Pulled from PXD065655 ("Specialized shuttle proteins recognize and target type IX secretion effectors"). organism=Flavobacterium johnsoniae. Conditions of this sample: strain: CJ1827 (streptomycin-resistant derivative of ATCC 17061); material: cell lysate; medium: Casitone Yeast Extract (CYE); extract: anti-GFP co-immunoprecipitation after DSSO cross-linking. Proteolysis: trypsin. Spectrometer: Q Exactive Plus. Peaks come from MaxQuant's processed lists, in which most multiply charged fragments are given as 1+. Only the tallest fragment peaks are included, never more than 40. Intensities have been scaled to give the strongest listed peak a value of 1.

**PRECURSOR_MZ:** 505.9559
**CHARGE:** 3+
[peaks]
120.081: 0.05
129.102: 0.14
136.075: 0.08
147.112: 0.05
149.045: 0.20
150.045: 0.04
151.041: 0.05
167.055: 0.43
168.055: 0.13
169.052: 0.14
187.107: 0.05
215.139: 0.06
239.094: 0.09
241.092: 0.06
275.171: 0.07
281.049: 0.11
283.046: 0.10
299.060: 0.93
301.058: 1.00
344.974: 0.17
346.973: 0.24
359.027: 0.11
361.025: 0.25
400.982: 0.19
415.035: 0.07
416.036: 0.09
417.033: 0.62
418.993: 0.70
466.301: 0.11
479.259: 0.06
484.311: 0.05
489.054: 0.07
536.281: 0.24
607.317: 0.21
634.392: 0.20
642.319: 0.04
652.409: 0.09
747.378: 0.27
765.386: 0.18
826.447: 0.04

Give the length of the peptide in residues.
16 residues in total.

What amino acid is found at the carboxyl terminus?
Lysine [K].

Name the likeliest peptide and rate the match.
{"EIKLPAVGTAGGFGAK": 0.99}

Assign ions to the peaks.
747.378 is y9-H2O, 536.281 is y6, 607.317 is y7, 634.392 is b6-H2O, 765.386 is y9, 129.102 is y1-H2O, 466.301 is b4-H2O, 275.171 is y3, 215.139 is a2, 479.259 is y5, 120.081 is immonium F, 147.112 is y1, 484.311 is b4

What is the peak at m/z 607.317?
What appears at m/z 607.317 is y7, namely the last 7 residues (AGGFGAK), charge 1+.